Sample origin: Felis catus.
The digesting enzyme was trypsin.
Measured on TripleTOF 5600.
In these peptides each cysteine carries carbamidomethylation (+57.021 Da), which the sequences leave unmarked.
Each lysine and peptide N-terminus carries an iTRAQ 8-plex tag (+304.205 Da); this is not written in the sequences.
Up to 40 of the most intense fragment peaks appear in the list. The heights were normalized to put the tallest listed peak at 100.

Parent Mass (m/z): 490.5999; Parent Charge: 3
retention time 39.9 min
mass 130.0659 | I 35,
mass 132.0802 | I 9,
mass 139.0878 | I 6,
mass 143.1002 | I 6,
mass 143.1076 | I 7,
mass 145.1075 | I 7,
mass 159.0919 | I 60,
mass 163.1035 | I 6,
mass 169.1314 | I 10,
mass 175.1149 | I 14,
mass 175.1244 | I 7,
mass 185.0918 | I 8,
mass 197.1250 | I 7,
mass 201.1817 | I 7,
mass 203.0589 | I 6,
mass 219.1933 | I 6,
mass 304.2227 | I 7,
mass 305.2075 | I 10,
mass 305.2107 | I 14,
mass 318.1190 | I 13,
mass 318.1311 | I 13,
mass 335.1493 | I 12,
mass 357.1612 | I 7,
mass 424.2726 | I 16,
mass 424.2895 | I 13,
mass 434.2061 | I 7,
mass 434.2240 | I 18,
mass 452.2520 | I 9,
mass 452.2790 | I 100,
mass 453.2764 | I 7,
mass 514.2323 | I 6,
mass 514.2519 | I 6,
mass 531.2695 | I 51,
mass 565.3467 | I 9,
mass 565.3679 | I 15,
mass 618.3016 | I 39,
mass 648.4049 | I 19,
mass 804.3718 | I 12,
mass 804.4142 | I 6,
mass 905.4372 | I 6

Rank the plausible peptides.
FITWSPVCR
Assignment confidence: very strong
Other candidates: none close

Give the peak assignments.
* 452.28 = b1
* 159.09 = immonium W
* 531.27 = y4
* 618.30 = y5
* 648.40 = b3-H2O
* 434.22 = y3
* 565.37 = b2
* 305.21 = whole tag
* 318.12 = y2-NH3
* 424.29 = a1
* 804.37 = y6
* 335.15 = y2
* 185.09 = internal-SP
* 357.16 = internal-PVC
* 905.44 = y7
* 514.25 = y4-NH3

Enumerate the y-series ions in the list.
y2, y3, y4, y5, y6 and y7.

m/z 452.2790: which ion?
mz=452.2790; ion=b1; description=the first residue (F), charge 1+